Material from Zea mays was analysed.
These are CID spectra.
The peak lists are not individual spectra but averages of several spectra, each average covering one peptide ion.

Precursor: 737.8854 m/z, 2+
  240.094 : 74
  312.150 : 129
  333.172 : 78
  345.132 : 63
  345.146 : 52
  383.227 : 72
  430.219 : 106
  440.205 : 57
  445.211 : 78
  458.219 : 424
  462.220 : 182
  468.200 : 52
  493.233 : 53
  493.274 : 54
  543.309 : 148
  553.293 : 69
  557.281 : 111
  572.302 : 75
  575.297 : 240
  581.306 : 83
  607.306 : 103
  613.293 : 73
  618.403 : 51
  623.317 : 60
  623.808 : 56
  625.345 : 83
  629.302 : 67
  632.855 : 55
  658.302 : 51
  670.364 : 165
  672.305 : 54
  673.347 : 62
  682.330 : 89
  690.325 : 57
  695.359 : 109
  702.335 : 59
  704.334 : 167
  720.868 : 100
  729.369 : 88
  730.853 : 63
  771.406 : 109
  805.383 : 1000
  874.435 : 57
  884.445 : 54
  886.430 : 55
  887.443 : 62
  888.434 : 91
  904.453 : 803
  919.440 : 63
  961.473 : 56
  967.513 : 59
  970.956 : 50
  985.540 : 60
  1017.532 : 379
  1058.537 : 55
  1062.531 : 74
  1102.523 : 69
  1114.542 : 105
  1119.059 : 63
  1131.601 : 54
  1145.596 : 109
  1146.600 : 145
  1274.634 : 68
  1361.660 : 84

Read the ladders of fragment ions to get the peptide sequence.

From precursor m/z 737.8854 and charge 2+, the neutral mass comes to 1473.756 Da.

y series (read from the C-terminus; start 19.018, water plus a proton):
y? 333.172: +314.154 = a gap, perhaps Q + W
y? 462.220: +129.048 = E
y? 575.297: +113.077 = L/I
y? 704.334: +129.037 = E
y? 805.383: +101.049 = T
y? 904.453: +99.070 = V
y? 1017.532: +113.079 = L/I
y? 1145.596: +128.064 = Q
y? 1274.634: +129.038 = E
y? 1361.660: +87.026 = S
MH+ exceeds the last y ion by 113.10, corresponding to L/I

Starting from a proton (1.007), the b series reads from the N-terminus:
b? 458.219: +457.212 = a gap that this step does not resolve
b? 670.364: +212.145 = a gap, perhaps L/I + V
b? 771.406: +101.042 = T

These steps get as far as LSEQLVTELE<314.154>, leaving the gaps open. Leu and Ile weigh the same, so both are written L.

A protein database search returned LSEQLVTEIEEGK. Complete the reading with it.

314.154: EGK, 314.159 by calculation
The whole peptide comes to 1473.756 Da, against 1473.756 measured.

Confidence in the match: 99%
Annotated peaks: {"312.150": "b3-H2O", "333.172": "y3", "345.132": "int(SEQ)", "430.219": "a4", "440.205": "b4-H2O", "458.219": "b4", "462.220": "y4", "553.293": "b5-H2O", "557.281": "y5-H2O", "575.297": "y5", "629.302": "y11-NH3++", "670.364": "b6", "704.334": "y6", "729.369": "precursor-NH3++", "771.406": "b7", "805.383": "y7", "886.430": "y8-H2O", "887.443": "y8-H2O M+1", "904.453": "y8", "1017.532": "y9", "1145.596": "y10", "1146.600": "y10 M+1", "1274.634": "y11", "1361.660": "y12"}